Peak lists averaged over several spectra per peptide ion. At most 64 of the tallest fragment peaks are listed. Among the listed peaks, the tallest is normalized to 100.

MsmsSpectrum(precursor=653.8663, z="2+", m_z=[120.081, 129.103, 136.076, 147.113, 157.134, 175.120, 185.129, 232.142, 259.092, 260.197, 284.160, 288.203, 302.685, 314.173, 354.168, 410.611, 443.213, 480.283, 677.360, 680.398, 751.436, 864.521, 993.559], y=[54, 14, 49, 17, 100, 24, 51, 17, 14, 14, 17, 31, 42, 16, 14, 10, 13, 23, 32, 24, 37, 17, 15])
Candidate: ALEELASIGYLK
Match confidence: 0.99
Competing matches: -
Backbone bonds with an ion: 8 of 11
Peak identities:
y1-H2O: 129.103
imm Y: 136.076
y1: 147.113
a2: 157.134
b2: 185.129
internal EE: 259.092
y2: 260.197
b3: 314.173
b4: 443.213
y4: 480.283
y6: 680.398
y7: 751.436
y8: 864.521
y9: 993.559

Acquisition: The specimen is from Escherichia coli. Dissociation method: HCD.